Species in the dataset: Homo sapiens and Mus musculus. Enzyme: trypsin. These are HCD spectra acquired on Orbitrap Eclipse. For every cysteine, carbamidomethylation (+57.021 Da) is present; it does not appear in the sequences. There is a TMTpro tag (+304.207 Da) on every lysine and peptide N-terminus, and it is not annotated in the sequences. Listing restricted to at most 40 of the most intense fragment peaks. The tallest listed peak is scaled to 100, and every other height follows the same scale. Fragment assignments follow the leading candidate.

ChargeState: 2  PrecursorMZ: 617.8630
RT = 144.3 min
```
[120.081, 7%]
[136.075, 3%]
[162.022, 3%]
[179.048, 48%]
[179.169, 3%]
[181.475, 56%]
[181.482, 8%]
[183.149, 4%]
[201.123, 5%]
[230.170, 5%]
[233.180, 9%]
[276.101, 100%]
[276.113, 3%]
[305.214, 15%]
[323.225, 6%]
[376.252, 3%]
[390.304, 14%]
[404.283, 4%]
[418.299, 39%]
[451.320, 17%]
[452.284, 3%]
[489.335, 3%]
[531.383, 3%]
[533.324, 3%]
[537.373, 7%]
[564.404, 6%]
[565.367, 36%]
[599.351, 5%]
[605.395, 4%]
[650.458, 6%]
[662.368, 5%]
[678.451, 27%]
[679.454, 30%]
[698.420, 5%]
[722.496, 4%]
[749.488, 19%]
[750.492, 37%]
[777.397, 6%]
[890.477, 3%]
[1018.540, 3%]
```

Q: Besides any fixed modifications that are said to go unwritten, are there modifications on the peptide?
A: No, there is none to report.

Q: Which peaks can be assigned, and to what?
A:
ion	m/z
y1	179.048
y2	276.101
b1	418.299
b2	565.367
b3	678.451
b4	749.488
a1	390.304
a2	537.373
a3	650.458
imm(F)	120.081
whole tag	305.214

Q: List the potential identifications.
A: LFLAPLPC
Chance of being right: 0.99